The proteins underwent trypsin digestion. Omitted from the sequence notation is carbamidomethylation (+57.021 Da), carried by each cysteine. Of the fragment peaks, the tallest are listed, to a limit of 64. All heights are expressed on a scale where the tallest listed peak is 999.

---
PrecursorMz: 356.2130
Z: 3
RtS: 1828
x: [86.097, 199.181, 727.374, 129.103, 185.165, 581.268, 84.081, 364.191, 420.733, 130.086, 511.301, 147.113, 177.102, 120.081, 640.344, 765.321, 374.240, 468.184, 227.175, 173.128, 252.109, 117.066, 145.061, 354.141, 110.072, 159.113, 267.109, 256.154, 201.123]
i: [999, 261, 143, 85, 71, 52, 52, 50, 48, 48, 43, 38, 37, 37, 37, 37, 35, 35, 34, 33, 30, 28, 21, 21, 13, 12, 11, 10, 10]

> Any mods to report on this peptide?
No, there is none to report.

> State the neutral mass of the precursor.
Neutral mass: 1065.617 Da; formula: (m/z − 1.00728) × 3.

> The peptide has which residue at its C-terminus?
Lysine (K)

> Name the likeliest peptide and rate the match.
ILLSEHNIK
Estimated confidence: 0.99
Could also be: -

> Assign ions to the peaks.
imm. L/I at 86.097 | a2+ at 199.181 | y6+ at 727.374 | y1-H2O+ at 129.103 | imm. K-NH3 at 84.081 | y6++ at 364.191 | y7++ at 420.733 | y1-NH3+ at 130.086 | y4+ at 511.301 | y1+ at 147.113 | y5+ at 640.344 | y3+ at 374.240 | SEHN internal at 468.184 | b2+ at 227.175 | LS-CO internal at 173.128 | HN internal at 252.109 | SEH internal at 354.141 | imm. H at 110.072 | EH internal at 267.109 | y4++ at 256.154 | LS internal at 201.123

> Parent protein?
Flavin-dependent thymidylate synthase (thyX, O26061, Helicobacter pylori), residues 134 to 142.

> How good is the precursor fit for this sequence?
The theoretical value, m/z 356.2134, yields a relative error of -1.0 ppm.